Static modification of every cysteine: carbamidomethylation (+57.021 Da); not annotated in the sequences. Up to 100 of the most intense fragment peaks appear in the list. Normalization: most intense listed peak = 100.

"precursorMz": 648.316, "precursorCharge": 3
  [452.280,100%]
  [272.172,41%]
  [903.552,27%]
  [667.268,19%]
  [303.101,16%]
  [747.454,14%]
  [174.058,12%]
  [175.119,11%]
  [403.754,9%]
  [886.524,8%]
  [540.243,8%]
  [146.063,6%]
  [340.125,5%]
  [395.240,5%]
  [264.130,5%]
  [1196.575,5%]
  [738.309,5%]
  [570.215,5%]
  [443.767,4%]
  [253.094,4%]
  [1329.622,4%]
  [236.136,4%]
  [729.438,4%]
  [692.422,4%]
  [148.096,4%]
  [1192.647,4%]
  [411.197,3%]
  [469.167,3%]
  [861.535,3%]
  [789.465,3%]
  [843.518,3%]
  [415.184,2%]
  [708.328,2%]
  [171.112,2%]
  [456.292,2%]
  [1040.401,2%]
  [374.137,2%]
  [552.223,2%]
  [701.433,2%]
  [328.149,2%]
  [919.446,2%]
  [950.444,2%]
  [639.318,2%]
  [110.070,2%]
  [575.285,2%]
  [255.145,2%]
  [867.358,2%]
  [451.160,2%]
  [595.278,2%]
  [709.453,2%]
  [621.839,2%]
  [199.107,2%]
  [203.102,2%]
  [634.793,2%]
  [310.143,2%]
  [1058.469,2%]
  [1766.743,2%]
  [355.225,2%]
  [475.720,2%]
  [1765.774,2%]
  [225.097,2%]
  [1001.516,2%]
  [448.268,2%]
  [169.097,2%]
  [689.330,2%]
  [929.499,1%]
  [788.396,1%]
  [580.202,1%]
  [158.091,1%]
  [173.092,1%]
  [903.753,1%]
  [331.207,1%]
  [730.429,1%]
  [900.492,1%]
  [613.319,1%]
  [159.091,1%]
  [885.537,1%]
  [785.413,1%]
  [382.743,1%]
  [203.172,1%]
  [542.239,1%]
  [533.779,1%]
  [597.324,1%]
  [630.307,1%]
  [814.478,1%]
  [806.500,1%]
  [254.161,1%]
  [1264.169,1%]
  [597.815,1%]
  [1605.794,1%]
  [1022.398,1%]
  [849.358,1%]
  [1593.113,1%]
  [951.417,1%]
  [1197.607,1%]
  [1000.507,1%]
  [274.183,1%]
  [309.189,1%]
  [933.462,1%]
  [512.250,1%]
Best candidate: [Acetyl]-MEAPTESHDPPPRPLAR, probability 90%
Modifications: acetylation on the N-terminus
Theoretical neutral mass: 1941.9367 Da
Bond coverage: 9 of 16
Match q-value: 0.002
Measured neutral mass: 1941.926 Da
Order not shown by the fragments: P4-E6, S7-D9, P12-R13, P14-A16
Ion assignments:
- 175.12: y1
- 456.29: y4
- 709.45: y6
- 355.23: y6^2
- 806.50: y7
- 403.75: y7^2
- 903.55: y8
- 452.28: y8^2
- 621.84: y11^2
- 785.41: y14^2
- 174.06: b1
- 303.10: b2
- 374.14: b3
- 1040.40: b9
- 158.09: y1-17
- 692.42: y6-17
- 395.24: y7-17^2
- 886.52: y8-17
- 443.77: y8-17^2
- 1022.40: b9-18
- 146.06: a1
- 169.10: int. AP
- 171.11: int. PT-28
- 199.11: int. PT
- 225.10: int. SH
- 253.09: int. HD
- 254.16: int. PR
- 310.14: int. DPP
- 328.15: int. PTE
- 340.13: int. SHD
- 415.18: int. PTES
- 448.27: int. PPPR
- 469.17: int. ESHD
- 667.27: int. PTESHD
- 110.07: immonium H

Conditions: Species of origin: Mus musculus. The sample: strain: C57BL/6; material: primary cortical neurons (embryonic, 7 days in vitro); medium: neurobasal medium with B27; extract: N-terminal peptide enrichment (TAILS); fraction: fraction 1. The proteins underwent trypsin digestion. How were the spectra acquired? On LTQ Orbitrap, using HCD.